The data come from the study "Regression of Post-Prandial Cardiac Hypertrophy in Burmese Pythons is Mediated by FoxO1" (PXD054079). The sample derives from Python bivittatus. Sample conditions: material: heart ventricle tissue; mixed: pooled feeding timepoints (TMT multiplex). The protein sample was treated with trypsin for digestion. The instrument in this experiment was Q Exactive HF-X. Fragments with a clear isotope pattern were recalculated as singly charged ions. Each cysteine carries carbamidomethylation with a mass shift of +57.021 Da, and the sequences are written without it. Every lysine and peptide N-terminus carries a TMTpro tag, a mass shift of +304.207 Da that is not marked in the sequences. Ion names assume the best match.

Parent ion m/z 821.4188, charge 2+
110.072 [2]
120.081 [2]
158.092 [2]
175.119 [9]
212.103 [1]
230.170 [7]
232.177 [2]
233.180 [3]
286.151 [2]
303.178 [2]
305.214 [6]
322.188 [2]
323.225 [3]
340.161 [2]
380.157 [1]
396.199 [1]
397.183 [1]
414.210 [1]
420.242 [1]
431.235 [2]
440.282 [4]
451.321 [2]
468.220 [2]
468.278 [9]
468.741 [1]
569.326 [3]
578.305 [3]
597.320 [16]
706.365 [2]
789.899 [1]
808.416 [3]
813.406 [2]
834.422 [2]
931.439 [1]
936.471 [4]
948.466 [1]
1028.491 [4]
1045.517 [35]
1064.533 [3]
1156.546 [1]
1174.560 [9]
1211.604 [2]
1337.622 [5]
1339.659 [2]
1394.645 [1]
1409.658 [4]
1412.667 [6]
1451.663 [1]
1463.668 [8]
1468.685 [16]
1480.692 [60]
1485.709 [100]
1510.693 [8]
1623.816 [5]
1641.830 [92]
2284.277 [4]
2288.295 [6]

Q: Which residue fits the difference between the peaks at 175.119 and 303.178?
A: Subtraction gives 128.059, which matches the residue mass of glutamine (Q) (128.059).

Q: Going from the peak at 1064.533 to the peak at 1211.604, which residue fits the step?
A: Taking the difference yields 147.071, in agreement with phenylalanine (F), residue mass 147.068.

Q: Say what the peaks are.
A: y1 = 175.119 | y2 = 303.178 | y3 = 431.235 | y4 = 578.305 | y5 = 706.365 | y6 = 834.422 | y7 = 948.466 | y8 = 1045.517 | y9 = 1174.560 | b1 = 468.278 | b2 = 597.320 | b4 = 808.416 | b5 = 936.471 | b6 = 1064.533 | b7 = 1211.604 | b8 = 1339.659 | y1-NH3 = 158.092 | y2-NH3 = 286.151 | y3-NH3 = 414.210 | y7-NH3 = 931.439 | y8-NH3 = 1028.491 | y9-H2O = 1156.546 | a1 = 440.282 | a2 = 569.326 | p = 1641.830 | int(PNQ) = 340.161 | int(PNQQ) = 468.220 | imm. F = 120.081 | tag ion = 305.214

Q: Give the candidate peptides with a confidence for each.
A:
- YEPNQQFQQR - 99%